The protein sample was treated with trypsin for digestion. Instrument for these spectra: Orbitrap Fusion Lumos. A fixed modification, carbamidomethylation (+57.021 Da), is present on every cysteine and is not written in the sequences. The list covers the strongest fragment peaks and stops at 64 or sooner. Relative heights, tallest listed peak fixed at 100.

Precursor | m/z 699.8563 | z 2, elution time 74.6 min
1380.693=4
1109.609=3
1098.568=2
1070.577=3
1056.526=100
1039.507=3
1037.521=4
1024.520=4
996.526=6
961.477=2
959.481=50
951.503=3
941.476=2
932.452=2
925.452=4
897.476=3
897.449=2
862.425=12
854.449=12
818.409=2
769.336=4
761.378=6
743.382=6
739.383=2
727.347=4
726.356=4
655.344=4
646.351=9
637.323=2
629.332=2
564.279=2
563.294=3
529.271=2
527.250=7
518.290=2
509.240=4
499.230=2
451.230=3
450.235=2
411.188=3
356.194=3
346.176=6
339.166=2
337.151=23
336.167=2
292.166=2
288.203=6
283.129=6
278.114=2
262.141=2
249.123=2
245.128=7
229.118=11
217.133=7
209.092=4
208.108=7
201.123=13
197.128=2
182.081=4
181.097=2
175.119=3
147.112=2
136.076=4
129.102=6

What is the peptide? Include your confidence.
QPQLNYKPFTY
P(correct): 0.99

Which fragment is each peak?
136.076,Imm-Y
182.081,y1
208.108,b2-H2O
209.092,b2-NH3
283.129,y2
336.167,b3-H2O
337.151,b3-NH3
346.176,internal PFT
356.194,internal QLN
450.235,b4-NH3
509.240,y4-H2O
527.250,y4
563.294,b5-H2O
564.279,b5-NH3
655.344,y5
726.356,b6-H2O
727.347,b6-NH3
818.409,y6
854.449,b7-H2O
932.452,y7
951.503,b8-H2O
1098.568,b9-H2O

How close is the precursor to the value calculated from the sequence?
The mass error is +0.1 ppm, as the calculated m/z is 699.8563.

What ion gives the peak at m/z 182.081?
The signal at m/z 182.081 is annotated y1: the last residue (Y), charge 1+.